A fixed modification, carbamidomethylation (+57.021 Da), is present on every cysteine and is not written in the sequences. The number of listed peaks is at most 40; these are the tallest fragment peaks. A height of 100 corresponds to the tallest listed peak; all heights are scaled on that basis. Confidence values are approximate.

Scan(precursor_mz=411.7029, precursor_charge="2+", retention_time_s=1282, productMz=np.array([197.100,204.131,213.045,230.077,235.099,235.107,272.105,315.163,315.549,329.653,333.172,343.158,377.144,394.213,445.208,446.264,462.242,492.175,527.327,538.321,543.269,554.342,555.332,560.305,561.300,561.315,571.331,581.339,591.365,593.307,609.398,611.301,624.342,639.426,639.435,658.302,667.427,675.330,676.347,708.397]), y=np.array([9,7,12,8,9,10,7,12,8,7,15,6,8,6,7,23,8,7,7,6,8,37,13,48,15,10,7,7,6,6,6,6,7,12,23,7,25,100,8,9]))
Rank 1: FDNLEGK (99%)
Monoisotopic mass: 821.3919 Da
Explained intensity: 48%
Bonds covered: 5 of 6
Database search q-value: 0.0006
From protein: DUF11 domain-containing protein (NEF87_004105, A0ABY6HWE5)
Position in protein: 720-726
Species: Candidatus Lokiarchaeum
Measured neutral mass: 821.391 Da
Assigned peaks:
ion	m/z
y6	675.33
y5	560.31
y4	446.26
y3	333.17
y3-H2O	315.16
a2	235.11
y5-NH3	543.27
b3	377.14
DN internal	230.08
y6-NH3++	329.65
y2	204.13
y6-NH3	658.30
DNL internal	343.16

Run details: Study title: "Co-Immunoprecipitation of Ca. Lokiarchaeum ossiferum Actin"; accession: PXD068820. The sample was taken from Candidatus Lokiarchaeum ossiferum. Enzymatic digestion was performed using trypsin. Source instrument: timsTOF HT.